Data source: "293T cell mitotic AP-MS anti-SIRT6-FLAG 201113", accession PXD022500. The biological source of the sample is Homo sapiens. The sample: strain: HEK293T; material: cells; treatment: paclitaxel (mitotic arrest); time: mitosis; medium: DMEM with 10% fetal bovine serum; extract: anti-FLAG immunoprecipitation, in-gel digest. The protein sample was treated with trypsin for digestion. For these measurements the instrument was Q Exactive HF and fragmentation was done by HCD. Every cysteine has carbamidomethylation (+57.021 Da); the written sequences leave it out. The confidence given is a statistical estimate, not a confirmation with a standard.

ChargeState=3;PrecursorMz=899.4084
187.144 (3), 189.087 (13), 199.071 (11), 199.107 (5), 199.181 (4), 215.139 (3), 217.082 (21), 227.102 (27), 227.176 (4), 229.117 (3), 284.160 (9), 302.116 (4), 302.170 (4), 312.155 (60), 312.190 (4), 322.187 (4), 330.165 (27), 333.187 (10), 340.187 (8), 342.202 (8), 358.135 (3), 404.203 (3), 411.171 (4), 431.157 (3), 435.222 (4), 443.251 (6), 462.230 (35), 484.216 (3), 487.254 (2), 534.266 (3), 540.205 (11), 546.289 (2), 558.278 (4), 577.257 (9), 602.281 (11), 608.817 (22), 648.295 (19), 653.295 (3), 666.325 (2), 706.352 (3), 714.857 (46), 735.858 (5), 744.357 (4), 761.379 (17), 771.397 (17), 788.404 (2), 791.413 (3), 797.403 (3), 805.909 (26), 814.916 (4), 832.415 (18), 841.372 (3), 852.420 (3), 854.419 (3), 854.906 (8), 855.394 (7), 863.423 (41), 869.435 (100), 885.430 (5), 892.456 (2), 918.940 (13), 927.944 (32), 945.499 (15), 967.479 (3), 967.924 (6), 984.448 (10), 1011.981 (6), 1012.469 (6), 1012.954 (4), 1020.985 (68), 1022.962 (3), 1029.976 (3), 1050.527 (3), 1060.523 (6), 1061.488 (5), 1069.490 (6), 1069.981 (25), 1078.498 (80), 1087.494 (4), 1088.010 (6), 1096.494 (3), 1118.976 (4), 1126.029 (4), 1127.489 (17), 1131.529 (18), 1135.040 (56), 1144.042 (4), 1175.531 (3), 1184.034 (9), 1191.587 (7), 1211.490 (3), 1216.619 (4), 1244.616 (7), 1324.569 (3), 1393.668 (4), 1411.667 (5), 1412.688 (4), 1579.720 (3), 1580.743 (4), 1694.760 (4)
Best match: DTILDWEDS[+79.9663]LPDRDLALADEASR (prob. 0.99)
Explained intensity: 68%
Bonds covered: 18 of 22
Protein: NAD-dependent protein deacylase sirtuin-6 (SIRT6, Q8N6T7)
Protein positions: 183-205
Taxon: Homo sapiens
Measured neutral mass: 2695.203 Da
Fragment ions:
333.187: y3
462.230: y4
577.257: y5
648.295: y6
761.379: y7
832.415: y8
945.499: y9
1060.523: y10
1216.619: y11
608.817: y11++
666.325: y12++
714.857: y13++
771.397: y14++
854.906: y15++
1069.981: y18++
1127.489: y19++
1184.034: y20++
217.082: b2
330.165: b3
443.251: b4
558.278: b5
744.357: b6
805.909: y15-H3PO4++
863.423: y16-H3PO4++
927.944: y17-H3PO4++
967.924: y17-H2O++
1020.985: y18-H3PO4++
1078.498: y19-H3PO4++
1118.976: y19-NH3++
1135.040: y20-H3PO4++
1191.587: y21-H3PO4++
199.071: b2-H2O
312.155: b3-H2O
855.394: b7-H2O
189.087: a2
302.170: a3
187.144: internal TI-CO
199.181: internal IL-CO
215.139: internal TI
227.176: internal IL
229.117: internal LD
302.116: internal DW
342.202: internal ILD
431.157: internal DWE
484.216: internal PDRD